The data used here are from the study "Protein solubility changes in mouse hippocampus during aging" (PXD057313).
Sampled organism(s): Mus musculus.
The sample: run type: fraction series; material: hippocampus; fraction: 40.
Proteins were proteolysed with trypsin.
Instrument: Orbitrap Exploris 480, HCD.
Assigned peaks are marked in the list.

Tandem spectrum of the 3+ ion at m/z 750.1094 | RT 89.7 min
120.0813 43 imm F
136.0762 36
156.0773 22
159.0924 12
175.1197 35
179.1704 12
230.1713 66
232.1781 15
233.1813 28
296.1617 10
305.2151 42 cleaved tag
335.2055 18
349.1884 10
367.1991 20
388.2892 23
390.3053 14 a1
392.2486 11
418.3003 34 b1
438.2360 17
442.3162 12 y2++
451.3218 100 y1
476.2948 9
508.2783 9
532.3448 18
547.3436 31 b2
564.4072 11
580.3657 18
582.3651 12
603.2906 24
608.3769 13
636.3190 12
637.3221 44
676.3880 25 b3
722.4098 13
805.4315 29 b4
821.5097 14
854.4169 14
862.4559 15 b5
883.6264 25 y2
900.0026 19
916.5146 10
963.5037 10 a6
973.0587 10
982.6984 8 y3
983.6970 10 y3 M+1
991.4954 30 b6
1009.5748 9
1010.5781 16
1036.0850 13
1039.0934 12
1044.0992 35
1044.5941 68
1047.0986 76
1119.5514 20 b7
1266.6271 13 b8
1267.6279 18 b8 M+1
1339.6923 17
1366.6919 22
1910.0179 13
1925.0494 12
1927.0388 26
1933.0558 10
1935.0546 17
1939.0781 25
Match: (tmtpro)-LEEEGEQFVK(tmtpro)K(tmtpro) [almost certain]
Modified residues: a TMTpro tag on the N-terminus, a TMTpro tag on K10 and a TMTpro tag on K11
Molecular formula: C83[13C]21H169N17[15N]6O30
Theoretical neutral mass: 2247.2932 Da
Error: +5.8 ppm
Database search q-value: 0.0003
Organism: Mus musculus
Neutral mass: 2247.306 Da
Order taken from the database: none